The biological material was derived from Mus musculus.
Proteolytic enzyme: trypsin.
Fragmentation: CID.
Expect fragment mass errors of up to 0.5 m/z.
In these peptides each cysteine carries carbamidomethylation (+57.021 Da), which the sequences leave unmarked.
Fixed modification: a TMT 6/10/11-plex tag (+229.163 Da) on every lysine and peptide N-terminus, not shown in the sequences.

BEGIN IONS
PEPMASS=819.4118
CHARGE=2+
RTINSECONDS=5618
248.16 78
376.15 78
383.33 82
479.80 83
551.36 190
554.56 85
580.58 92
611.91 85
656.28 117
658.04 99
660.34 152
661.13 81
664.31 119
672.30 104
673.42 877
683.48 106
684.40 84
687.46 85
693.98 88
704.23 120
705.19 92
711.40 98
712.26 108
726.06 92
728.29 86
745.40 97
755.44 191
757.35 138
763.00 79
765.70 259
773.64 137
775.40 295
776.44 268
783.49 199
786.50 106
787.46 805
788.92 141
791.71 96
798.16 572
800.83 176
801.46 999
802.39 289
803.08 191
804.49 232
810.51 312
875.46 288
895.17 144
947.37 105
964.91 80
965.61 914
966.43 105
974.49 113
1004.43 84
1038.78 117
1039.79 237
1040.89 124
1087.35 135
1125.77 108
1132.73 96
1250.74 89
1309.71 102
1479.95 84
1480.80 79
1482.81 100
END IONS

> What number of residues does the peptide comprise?
The peptide has 13 residues.

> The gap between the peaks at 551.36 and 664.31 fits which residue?
Observed 112.95, residue mass 113.08, matched to leucine or isoleucine (L/I).

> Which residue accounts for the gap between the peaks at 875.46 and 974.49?
The two peaks differ by 99.03; this matches valine (V), residue mass 99.07.

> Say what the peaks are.
b7: 965.61
y6: 673.42
precursor-H2O 2+: 810.51
y8: 875.46
b3: 551.36
b4: 664.31
y9: 974.49
b7 isotope: 966.43
b10: 1309.71
y11: 1250.74

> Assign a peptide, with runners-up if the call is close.
1. GTYLVSDCPSPGR: 0.99

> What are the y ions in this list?
y6, y8, y9 and y11.

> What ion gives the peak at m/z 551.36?
m/z 551.36 is assigned as b3, that is, the first 3 residues (GTY), charge 1+.

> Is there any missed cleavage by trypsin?
None present.

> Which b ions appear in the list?
b3, b4, b7 and b10.